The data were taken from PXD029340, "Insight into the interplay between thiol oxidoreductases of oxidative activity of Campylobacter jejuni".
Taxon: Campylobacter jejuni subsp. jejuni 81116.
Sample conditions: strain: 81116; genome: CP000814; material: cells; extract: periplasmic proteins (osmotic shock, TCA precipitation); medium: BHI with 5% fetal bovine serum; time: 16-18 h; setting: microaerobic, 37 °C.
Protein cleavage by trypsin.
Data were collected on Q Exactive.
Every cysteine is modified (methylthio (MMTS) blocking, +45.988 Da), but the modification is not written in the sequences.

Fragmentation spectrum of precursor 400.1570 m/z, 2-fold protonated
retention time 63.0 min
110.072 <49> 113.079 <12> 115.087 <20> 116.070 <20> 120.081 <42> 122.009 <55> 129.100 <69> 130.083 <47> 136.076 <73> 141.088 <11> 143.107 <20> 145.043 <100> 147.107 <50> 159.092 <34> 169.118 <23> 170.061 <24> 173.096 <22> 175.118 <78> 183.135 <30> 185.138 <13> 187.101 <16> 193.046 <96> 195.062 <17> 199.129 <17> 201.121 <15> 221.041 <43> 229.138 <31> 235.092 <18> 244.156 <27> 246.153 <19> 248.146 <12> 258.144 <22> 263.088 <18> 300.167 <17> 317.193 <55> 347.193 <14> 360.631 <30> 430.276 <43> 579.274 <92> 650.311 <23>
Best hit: CACLAAR
Chance of being right: 99%
Elemental formula: C29H54N10O8S4; Theoretical neutral mass: 798.3009 Da; Intensity explained: 37%; Bonds covered: 6 of 6; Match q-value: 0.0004
Explained peaks: 175.118: y1, 246.153: y2, 317.193: y3, 430.276: y4, 579.274: y5, 650.311: y6, 221.041: b2, 300.167: y3-NH3, 122.009: a1, 193.046: a2